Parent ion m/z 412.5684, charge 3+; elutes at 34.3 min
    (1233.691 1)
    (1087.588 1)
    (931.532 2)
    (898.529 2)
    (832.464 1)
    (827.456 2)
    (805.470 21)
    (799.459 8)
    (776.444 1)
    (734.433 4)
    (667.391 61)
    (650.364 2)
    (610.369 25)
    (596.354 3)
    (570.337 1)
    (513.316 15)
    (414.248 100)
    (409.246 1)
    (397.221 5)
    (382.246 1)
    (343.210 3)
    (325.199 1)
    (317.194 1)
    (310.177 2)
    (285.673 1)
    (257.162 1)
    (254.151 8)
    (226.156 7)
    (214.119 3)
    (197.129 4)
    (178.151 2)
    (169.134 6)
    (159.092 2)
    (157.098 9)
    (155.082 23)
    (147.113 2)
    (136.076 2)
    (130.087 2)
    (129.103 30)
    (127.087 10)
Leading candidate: RLKGDAWVYK
Reliability: 90%
Other contenders: none close
Elemental formula: C58H90N16O14; Monoisotopic mass: 1234.6822 Da; Matched intensity: 17%; Backbone bonds with an ion: 4 of 9; Precursor neutral mass: 1234.683 Da; Residues whose order the peaks leave open: R1-D5, A6-W7
Identified fragments: [(129.10, "y1-H2O"), (127.09, "b2-NH3++"), (799.46, "a7"), (136.08, "immonium Y"), (310.18, "y2"), (147.11, "y1"), (130.09, "y1-NH3"), (827.46, "b7"), (159.09, "immonium W"), (570.34, "b5"), (409.25, "y3"), (285.67, "b5++")]

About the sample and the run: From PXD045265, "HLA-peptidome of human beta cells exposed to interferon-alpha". The material is from Homo sapiens. Sample details: strain: ECN90 beta-cell line; material: pancreatic beta cells; treatment: interferon-alpha; fraction: even HPLC fractions pool. Protease digestion: not performed. MS used: Q Exactive HF.